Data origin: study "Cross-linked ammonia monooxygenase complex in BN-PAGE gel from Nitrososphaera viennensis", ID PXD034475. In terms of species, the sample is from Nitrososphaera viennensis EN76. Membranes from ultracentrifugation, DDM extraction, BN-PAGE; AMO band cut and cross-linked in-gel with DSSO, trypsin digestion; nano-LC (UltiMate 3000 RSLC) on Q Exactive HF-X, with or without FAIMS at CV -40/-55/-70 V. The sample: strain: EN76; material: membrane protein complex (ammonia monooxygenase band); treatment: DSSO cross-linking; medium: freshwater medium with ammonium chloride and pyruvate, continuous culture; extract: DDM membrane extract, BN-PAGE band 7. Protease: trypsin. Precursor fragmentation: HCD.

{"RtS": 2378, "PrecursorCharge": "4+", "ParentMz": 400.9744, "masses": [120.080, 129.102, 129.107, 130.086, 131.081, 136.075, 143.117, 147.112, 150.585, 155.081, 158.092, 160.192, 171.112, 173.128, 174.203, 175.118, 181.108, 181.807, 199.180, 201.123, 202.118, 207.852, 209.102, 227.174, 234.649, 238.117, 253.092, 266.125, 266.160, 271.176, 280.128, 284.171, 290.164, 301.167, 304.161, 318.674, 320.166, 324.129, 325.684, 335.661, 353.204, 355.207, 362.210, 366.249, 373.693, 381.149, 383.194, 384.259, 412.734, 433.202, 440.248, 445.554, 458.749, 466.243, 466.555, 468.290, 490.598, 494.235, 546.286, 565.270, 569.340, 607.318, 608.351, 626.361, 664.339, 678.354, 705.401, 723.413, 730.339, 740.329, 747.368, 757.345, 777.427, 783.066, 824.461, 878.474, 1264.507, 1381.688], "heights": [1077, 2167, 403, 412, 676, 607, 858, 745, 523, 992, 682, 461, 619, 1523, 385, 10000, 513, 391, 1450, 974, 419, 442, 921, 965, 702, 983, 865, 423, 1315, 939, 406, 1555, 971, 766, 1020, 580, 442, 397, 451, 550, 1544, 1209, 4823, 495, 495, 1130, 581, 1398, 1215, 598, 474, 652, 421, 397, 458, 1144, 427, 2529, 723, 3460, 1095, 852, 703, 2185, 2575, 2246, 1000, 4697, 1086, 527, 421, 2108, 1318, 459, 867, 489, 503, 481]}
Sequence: LGAHDIAVTPGTLAHK (confidence 0.99)
Mods: none; Monoisotopic mass: 1599.8733 Da; Bonds covered: 12 of 15; Protein's organism: Nitrososphaera viennensis
Annotated peaks:
* 129.102 = y1-H2O
* 130.086 = y1-NH3
* 143.117 = a2
* 147.112 = y1
* 171.112 = b2
* 234.649 = y4²⁺
* 266.125 = internal GAH
* 266.160 = y2-H2O
* 284.171 = y2
* 304.161 = b6²⁺
* 324.129 = internal AHD
* 353.204 = y7-H2O²⁺
* 355.207 = y3
* 362.210 = y7²⁺
* 381.149 = internal GAHD
* 412.734 = y8²⁺
* 440.248 = internal PGTLA
* 466.243 = a5
* 468.290 = y4
* 494.235 = b5
* 569.340 = y5
* 607.318 = b6
* 608.351 = y6-H2O
* 626.361 = y6
* 678.354 = b7
* 705.401 = y7-H2O
* 723.413 = y7
* 777.427 = b8
* 824.461 = y8
* 878.474 = b9